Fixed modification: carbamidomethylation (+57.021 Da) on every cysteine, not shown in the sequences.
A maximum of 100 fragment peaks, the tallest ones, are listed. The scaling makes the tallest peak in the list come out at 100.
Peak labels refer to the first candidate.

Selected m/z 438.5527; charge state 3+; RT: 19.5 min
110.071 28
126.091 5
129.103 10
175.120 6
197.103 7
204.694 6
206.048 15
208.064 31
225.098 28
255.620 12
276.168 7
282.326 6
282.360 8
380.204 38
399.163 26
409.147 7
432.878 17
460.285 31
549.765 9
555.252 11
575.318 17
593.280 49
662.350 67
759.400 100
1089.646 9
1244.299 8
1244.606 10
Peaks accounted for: y1 at 175.120; y2 at 276.168; y4 at 460.285; y5 at 575.318; y6 at 662.350; y7 at 759.400; y7++ at 380.204; y10++ at 549.765; y11++ at 593.280; b5 at 555.252; precursor-NH3+++ at 432.878; internal SH-CO at 197.103; internal SH at 225.098; imm(H) at 110.071
Proposed peptides:
* KSDSHPSDALTR [very high]
Mods: none
Chemical formula: C53H88N18O21
Calculated monoisotopic mass: 1312.6371 Da
Precursor error: -0.7 ppm
Intensity explained: 73%
Protein match: Very long-chain specific acyl-CoA dehydrogenase, mitochondrial (ACADVL, P49748)
Protein positions: 51-62
Organism: Homo sapiens
Precursor neutral mass: 1312.636 Da
Residues the ladder does not order: D3-H5, A9-L10

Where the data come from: Organism(s): Homo sapiens. Fragmentation was carried out by HCD.